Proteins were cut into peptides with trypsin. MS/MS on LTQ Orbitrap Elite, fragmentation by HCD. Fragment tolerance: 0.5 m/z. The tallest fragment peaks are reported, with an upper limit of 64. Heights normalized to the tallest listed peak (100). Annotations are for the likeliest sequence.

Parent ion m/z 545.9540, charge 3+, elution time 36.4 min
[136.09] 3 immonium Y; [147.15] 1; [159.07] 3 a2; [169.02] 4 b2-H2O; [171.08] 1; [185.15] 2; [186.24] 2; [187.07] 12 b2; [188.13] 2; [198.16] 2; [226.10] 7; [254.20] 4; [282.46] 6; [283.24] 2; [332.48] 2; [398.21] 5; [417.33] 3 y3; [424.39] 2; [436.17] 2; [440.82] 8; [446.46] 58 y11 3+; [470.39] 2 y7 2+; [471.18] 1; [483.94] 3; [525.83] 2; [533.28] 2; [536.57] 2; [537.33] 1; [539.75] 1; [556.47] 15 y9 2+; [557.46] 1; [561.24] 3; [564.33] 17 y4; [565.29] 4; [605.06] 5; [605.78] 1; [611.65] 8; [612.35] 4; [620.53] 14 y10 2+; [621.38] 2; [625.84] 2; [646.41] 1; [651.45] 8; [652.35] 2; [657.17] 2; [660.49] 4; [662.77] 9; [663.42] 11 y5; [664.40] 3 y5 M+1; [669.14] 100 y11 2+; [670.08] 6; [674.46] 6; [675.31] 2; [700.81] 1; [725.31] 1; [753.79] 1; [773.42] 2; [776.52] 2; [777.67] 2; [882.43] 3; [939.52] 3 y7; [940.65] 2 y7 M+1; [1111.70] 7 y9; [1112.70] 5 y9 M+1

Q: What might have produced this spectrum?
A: EGLPQGDYLVFNRK (confidence 99%)